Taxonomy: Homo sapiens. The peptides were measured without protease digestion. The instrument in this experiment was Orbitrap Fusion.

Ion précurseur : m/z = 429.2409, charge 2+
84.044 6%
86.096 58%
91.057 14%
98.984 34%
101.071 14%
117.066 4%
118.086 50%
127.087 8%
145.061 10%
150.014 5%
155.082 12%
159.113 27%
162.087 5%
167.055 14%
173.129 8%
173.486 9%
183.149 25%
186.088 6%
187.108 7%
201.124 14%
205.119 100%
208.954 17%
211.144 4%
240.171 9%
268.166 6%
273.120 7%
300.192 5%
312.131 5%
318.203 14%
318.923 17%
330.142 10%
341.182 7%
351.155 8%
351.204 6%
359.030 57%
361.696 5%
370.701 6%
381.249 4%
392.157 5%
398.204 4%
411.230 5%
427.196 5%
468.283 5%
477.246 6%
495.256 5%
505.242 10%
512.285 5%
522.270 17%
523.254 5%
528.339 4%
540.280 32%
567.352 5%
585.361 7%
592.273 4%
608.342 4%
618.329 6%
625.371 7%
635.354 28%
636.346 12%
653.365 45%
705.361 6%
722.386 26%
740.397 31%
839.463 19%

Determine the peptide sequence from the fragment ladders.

A precursor at m/z 429.2409 with charge 2+ means a neutral mass of 856.467 Da.

y series, C-terminal residue first, counted from water plus a proton (19.018):
y1 118.086: +99.068 = V
y2 205.119: +87.033 = S
y3 318.203: +113.084 = L/I
y5 528.339: +210.136 = perhaps L/I + P (order unknown)
y6 585.361: +57.022 = G
Gap between the last y ion and the whole peptide (MH+): 272.11 = a gap, left open

In the b series, reading runs from the N-terminus and begins at a proton (1.007):
b2 145.061: +144.054 = perhaps G + S (order unknown)
b3 273.120: +128.059 = Q
b4 330.142: +57.022 = G
b5 427.196: +97.054 = P
b6 540.280: +113.084 = L/I
b7 653.365: +113.085 = L/I
b8 740.397: +87.032 = S
Remainder from the last b ion to MH+ minus water: 99.07 = V

So far the sequence reads <144.054>QGPLLSV, with masses in place of the unread parts. I and L are not distinguished.

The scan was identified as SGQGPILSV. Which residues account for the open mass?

SG accounts for the 144.054 gap (calc. 144.053).
Calculated mass 856.465 Da; observed 856.467 Da.

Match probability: 99%
Interpreted peaks: Imm-Q-NH3 = 84.044, Imm-L/I = 86.096, Imm-Q = 101.071, a2+ = 117.066, y1+ = 118.086, int GP-CO = 127.087, b2+ = 145.061, int GP = 155.082, int LS-CO = 173.129, int PI-CO = 183.149, int GQ = 186.088, y2-H2O+ = 187.108, int LS = 201.124, y2+ = 205.119, int PI = 211.144, int GPI = 268.166, b3+ = 273.120, y3-H2O+ = 300.192, b4-H2O+ = 312.131, y3+ = 318.203, b4+ = 330.142, int GPIL = 381.249, b5+ = 427.196, a6+ = 512.285, b6-H2O+ = 522.270, b6-NH3+ = 523.254, y5+ = 528.339, b6+ = 540.280, y6-H2O+ = 567.352, y6+ = 585.361, a7+ = 625.371, b7-H2O+ = 635.354, b7+ = 653.365, b8-H2O+ = 722.386, b8+ = 740.397